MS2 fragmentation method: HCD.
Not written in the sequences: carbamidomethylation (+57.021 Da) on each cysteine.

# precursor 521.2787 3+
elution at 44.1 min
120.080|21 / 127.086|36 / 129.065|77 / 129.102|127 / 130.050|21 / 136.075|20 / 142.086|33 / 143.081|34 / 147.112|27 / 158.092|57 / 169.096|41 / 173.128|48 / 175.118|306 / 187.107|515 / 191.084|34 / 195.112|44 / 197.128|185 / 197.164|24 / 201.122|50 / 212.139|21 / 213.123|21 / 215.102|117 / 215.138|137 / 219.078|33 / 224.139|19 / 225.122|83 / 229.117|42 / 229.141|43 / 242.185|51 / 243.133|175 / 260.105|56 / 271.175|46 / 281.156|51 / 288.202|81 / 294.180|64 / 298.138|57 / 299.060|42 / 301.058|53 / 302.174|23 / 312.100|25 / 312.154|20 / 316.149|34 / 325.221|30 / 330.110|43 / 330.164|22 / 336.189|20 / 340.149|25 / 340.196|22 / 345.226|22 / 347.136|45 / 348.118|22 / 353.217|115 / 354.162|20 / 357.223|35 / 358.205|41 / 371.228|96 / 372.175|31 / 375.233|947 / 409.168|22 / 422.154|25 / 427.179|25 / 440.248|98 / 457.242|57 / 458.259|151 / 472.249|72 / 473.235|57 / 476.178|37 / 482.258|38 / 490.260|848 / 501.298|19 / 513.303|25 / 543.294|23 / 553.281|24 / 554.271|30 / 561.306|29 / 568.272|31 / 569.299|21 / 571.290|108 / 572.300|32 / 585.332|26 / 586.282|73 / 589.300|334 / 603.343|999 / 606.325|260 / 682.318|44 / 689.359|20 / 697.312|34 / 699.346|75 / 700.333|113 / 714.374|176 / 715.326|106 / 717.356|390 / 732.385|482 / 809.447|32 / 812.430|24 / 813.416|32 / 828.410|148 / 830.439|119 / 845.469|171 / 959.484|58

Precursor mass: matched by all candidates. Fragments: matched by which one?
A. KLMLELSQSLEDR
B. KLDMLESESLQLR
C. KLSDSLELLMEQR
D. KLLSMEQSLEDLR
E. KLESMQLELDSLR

Answer: E (KLESMQLELDSLR). A count of matched b and y ions gives 3 for A, 4 for B, 3 for C, 6 for D and 15 for E.

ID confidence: 0.99
Fragment ions:
175.118	y1
288.202	y2
375.233	y3
490.260	y4
603.343	y5
302.174	y5^2
732.385	y6
845.469	y7
242.185	b2
371.228	b3
458.259	b4
589.300	b5
717.356	b6
830.439	b7
959.484	b8
158.092	y1-NH3
271.175	y2-NH3
357.223	y3-H2O
358.205	y3-NH3
472.249	y4-H2O
473.235	y4-NH3
585.332	y5-H2O
714.374	y6-H2O
353.217	b3-H2O
440.248	b4-H2O
571.290	b5-H2O
699.346	b6-H2O
700.333	b6-NH3
812.430	b7-H2O
813.416	b7-NH3
561.306	a5
689.359	a6
173.128	SL-CO internal
191.084	SM-CO internal
201.122	SL internal
215.138	LE-CO internal
219.078	SM internal
225.122	LE-H2O internal
229.117	LD internal
243.133	LE internal
260.105	MQ internal
298.138	LDS-H2O internal
312.154	LES-H2O internal
316.149	LDS internal
330.110	ESM-H2O internal
330.164	LES internal
347.136	SMQ internal
348.118	ESM internal
476.178	ESMQ internal